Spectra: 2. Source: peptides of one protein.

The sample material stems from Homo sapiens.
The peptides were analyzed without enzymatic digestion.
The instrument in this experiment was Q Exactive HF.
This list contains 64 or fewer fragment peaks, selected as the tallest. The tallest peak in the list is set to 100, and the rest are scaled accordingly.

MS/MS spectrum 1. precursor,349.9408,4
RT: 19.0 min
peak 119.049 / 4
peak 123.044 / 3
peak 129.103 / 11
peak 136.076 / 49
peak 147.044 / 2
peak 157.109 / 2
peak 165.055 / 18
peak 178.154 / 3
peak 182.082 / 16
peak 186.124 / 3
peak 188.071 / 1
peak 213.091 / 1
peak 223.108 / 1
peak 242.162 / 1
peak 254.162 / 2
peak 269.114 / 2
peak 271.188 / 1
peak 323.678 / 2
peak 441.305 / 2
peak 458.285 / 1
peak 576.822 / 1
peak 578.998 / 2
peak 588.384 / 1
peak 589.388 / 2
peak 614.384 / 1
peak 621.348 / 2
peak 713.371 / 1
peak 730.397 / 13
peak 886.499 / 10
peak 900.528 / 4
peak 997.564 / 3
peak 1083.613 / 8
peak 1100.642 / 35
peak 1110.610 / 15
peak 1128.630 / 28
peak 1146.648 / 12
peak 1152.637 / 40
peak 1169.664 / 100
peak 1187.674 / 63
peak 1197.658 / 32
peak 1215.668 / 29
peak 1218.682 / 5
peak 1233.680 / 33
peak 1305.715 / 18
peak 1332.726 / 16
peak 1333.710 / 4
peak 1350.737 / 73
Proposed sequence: RRKSSDRKGGSY
Conf.: 0.99
Identified fragments: y(1)+ (182.082); y(2)+ (269.114); b(2)++ (157.109); b(3)+ (441.305); b(6)+ (730.397); b(7)+ (886.499); b(10)+ (1128.630); b(11)+ (1215.668); b(6)-NH3+ (713.371); b(8)-NH3+ (997.564); b(11)-H2O+ (1197.658); a(10)+ (1100.642); a(11)+ (1187.674); imm(Y) (136.076)

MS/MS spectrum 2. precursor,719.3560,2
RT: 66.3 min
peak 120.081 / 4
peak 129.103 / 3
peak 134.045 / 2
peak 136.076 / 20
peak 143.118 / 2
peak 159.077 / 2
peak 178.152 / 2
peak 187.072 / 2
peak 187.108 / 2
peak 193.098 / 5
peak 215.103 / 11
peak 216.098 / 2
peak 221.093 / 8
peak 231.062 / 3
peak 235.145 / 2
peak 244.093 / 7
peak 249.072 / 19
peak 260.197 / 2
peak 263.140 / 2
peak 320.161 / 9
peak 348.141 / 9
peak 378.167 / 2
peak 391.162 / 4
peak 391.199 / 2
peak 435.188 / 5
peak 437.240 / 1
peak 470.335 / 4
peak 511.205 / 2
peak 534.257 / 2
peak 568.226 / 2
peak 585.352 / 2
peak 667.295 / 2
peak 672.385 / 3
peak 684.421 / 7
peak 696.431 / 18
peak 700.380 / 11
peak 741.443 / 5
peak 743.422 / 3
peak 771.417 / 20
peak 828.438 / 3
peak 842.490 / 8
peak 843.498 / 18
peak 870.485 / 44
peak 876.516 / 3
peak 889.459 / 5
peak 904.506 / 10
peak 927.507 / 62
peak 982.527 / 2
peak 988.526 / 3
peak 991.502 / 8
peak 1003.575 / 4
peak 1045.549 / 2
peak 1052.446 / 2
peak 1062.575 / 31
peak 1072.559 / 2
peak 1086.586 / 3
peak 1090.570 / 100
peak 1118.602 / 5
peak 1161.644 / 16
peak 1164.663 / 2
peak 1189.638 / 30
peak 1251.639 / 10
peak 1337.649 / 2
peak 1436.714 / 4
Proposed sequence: GEPRFIAVGYVDD
Conf.: 0.99
Identified fragments: y(1)+ (134.045); y(2)+ (249.072); y(3)+ (348.141); y(4)+ (511.205); y(5)+ (568.226); y(6)+ (667.295); y(11)+ (1251.639); b(2)+ (187.072); b(6)+ (700.380); b(7)+ (771.417); b(8)+ (870.485); b(9)+ (927.507); b(10)+ (1090.570); b(11)+ (1189.638); y(2)-H2O+ (231.062); b(10)-H2O+ (1072.559); a(2)+ (159.077); a(6)+ (672.385); a(7)+ (743.422); a(8)+ (842.490); a(10)+ (1062.575); a(11)+ (1161.644); internal VD-CO (187.108); internal GY-CO (193.098); internal VD (215.103); internal GY (221.093); internal YV-CO (235.145); internal YV (263.140); internal VGY (320.161); internal YVD (378.167); internal AVGY (391.199); internal GYVD (435.188); internal PRFIA (585.352); internal PRFIAV (684.421); imm(F) (120.081); imm(Y) (136.076)

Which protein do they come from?
HLA class I histocompatibility antigen, A alpha chain (HLA-A, P04439).

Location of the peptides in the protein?
GEPRFIAVGYVDD (42-54), RRKSSDRKGGSY (333-344).

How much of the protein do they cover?
The covered part amounts to 25 of 365 residues (7%).